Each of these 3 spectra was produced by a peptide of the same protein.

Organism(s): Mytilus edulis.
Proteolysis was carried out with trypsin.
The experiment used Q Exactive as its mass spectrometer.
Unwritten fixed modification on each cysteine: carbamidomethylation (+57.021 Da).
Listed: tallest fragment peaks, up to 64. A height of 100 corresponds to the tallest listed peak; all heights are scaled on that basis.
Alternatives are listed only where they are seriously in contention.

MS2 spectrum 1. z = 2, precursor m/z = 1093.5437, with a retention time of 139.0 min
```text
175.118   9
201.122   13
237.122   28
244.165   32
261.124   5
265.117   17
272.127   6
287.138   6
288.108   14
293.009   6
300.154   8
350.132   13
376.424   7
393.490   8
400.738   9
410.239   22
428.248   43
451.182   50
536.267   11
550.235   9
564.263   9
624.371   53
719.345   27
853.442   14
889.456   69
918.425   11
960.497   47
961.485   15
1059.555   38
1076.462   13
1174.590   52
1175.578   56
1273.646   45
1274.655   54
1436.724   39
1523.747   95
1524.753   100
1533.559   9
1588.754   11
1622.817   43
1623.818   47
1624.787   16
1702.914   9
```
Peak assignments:
y1 +R 175.118
y6 719.345
y8 +GI 889.456
y9 +A 960.497
y10 +V 1059.555
y11 +D 1174.590
y12 +V 1273.646
y13 +Y 1436.724
y14 +S 1523.747
y15 +V 1622.817
y18^2 +ADI 961.485
b2 +TY 265.117
b4 +AD 451.182
b5 +I 564.263
a2 237.122
a5 536.267
internal-IS 201.122
internal-ADI 300.154
internal-YAD 350.132
y12 M+1 1274.655
y14 M+1 1524.753
y15 M+1 1623.818
Assignment: TYADIVSYVDVAGISCSPLR - 99%

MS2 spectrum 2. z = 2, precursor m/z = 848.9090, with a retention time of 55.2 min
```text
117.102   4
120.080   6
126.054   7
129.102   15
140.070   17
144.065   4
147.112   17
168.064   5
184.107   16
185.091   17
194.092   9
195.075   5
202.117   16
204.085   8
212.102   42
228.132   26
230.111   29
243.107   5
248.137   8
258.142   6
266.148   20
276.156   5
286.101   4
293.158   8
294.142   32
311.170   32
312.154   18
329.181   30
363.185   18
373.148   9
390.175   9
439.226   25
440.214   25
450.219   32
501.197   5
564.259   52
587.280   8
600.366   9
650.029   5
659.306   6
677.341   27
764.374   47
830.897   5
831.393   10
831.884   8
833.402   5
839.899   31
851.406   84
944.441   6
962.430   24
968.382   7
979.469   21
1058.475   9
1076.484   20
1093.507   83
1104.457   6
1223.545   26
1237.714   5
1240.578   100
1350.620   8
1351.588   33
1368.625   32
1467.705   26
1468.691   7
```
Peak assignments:
y1 +K 147.112
y2 +E 276.156
y3 +S 363.185
y4 +S 450.219
y5 +N 564.259
y6 +L 677.341
y7 +S 764.374
y8 +S 851.406
y9 +Q 979.469
y10 +N 1093.507
y11 +F 1240.578
y12 +Q 1368.625
y13 +V 1467.705
b2 +QT 230.111
b3 +V 329.181
y1-18 129.102
y2-18 258.142
y8-18 833.402
y9-17 962.430
y10-17 1076.484
y11-17 1223.545
y12-18 1350.620
y12-17 1351.588
b2-18 212.102
b3-18 311.170
b3-17 312.154
b4-18 439.226
b4-17 440.214
b5-17 587.280
a2 202.117
p-18^2 839.899
internal-VQ 228.132
internal-NQ 243.107
internal-QFN 390.175
F immonium 120.080
Assignment: QTVQFNQSSLNSSEK - 99%

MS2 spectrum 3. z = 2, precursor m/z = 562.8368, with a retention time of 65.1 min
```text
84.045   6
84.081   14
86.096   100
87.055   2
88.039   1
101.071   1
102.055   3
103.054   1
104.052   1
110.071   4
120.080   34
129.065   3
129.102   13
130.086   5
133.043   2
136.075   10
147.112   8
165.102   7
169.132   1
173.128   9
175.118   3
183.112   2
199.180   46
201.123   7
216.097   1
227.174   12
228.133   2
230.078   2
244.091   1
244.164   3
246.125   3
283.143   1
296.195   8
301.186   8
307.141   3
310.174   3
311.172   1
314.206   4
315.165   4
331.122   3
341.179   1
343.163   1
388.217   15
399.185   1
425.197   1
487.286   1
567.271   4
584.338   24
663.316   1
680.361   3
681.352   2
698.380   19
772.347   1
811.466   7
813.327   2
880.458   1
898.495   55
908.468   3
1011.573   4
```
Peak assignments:
y1 +K 147.112
y2 +P 244.164
y3 +G 301.186
y4 +S 388.217
y5 +V 487.286
y6 +P 584.338
y7 +N 698.380
y8 +I 811.466
y9 +S 898.495
y10 +I 1011.573
b2 +II 227.174
b3 +S 314.206
y1-18 129.102
y1-17 130.086
y7-17 681.352
y7-17^2 341.179
b3-18 296.195
a2 199.180
internal-IS-28 173.128
internal-IS-18 183.112
internal-IS 201.123
internal-IN 228.133
internal-NPV 311.172
internal-SIN 315.165
K-17 immonium 84.081
L/I immonium 86.096
N immonium 87.055
Assignment: IISINPVSGPK - 99%

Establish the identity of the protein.
PLXNA (MEDL_1020, A0A8S3PQ76).